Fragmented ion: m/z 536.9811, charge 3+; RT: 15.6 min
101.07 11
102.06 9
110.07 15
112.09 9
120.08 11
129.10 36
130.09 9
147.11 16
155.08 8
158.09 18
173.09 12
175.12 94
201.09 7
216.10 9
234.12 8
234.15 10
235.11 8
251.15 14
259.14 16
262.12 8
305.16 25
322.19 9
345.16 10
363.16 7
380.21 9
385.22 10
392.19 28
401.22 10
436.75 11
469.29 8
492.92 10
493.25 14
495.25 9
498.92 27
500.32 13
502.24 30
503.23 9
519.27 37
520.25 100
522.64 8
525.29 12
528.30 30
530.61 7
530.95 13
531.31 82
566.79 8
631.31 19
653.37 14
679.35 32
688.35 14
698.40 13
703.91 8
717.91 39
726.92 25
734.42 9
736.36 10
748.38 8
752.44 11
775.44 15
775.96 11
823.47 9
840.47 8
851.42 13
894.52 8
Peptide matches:
#1 RGLAATQAAVLRPER	firm
PTMs: none
Molecular formula: C68H121N25O20
Calculated monoisotopic mass: 1607.9220 Da
Precursor error: -0.3 ppm
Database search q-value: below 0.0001
Taxon: Akkermansia muciniphila
Measured neutral mass: 1607.921 Da
Order taken from the database: G2-A5, T6-Q7, V10-R12, P13-E14
Peak annotations: 175.12 y1 | 401.22 y3 | 726.92 y14++ | 469.29 b5 | 698.40 b7 | 385.22 b8++ | 840.47 b9 | 717.91 b14++ | 158.09 y1-NH3 | 653.37 y5-NH3 | 752.44 y6-NH3 | 823.47 y7-NH3 | 894.52 y8-NH3 | 531.31 parent-NH3+++ | 101.07 immonium Q | 102.06 immonium E | 112.09 immonium R-NH3

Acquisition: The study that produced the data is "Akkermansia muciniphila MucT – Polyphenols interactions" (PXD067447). The sample was taken from Akkermansia muciniphila ATCC BAA-835. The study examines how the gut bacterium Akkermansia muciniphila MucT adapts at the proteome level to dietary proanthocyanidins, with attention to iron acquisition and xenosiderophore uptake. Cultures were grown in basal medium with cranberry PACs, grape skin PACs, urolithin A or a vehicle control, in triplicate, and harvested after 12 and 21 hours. Sample conditions: strain: MucT (ATCC BAA-835); material: cells; medium: basal medium; treatment: vehicle control; time: 21 h. Proteins were digested with trypsin. Fragment spectra were generated by HCD and measured on Orbitrap Exploris 480.